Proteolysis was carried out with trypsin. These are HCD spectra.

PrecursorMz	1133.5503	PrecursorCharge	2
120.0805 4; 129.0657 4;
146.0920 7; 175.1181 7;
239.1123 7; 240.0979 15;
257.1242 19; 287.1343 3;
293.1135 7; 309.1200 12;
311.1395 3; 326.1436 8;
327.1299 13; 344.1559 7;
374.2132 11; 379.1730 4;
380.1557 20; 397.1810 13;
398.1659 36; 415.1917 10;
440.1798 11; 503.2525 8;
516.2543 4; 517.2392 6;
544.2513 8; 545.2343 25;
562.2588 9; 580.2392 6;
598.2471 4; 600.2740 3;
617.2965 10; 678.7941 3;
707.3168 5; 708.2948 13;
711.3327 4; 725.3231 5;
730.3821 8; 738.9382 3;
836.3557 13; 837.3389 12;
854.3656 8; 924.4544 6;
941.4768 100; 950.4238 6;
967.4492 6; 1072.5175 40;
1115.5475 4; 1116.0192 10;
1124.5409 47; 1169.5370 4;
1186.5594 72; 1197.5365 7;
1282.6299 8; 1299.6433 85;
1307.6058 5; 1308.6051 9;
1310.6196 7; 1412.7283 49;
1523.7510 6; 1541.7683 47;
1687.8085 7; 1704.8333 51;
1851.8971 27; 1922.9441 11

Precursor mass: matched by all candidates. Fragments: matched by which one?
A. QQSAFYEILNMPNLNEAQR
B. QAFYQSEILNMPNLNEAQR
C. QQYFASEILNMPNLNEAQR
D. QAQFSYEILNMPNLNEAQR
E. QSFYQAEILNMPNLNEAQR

It is A, QQSAFYEILNMPNLNEAQR.

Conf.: very high, 99%
Peak assignments: 175.1181 is y1; 374.2132 is y3; 503.2525 is y4; 617.2965 is y5; 730.3821 is y6; 941.4768 is y8; 1072.5175 is y9; 1186.5594 is y10; 1299.6433 is y11; 1412.7283 is y12; 1541.7683 is y13; 1704.8333 is y14; 1851.8971 is y15; 1922.9441 is y16; 257.1242 is b2; 344.1559 is b3; 415.1917 is b4; 562.2588 is b5; 725.3231 is b6; 854.3656 is b7; 967.4492 is b8; 600.2740 is y5-NH3; 924.4544 is y8-NH3; 1169.5370 is y10-NH3; 1523.7510 is y13-H2O; 1687.8085 is y14-NH3; 239.1123 is b2-H2O; 240.0979 is b2-NH3; 326.1436 is b3-H2O; 327.1299 is b3-NH3; 397.1810 is b4-H2O; 398.1659 is b4-NH3; 544.2513 is b5-H2O; 545.2343 is b5-NH3; 707.3168 is b6-H2O; 708.2948 is b6-NH3; 836.3557 is b7-H2O; 837.3389 is b7-NH3; 950.4238 is b8-NH3; 1307.6058 is b11-H2O; 1124.5409 is precursor-H2O²⁺; 287.1343 is internal QSA; 293.1135 is internal YE; 311.1395 is internal FY; 440.1798 is internal FYE; 120.0805 is immonium F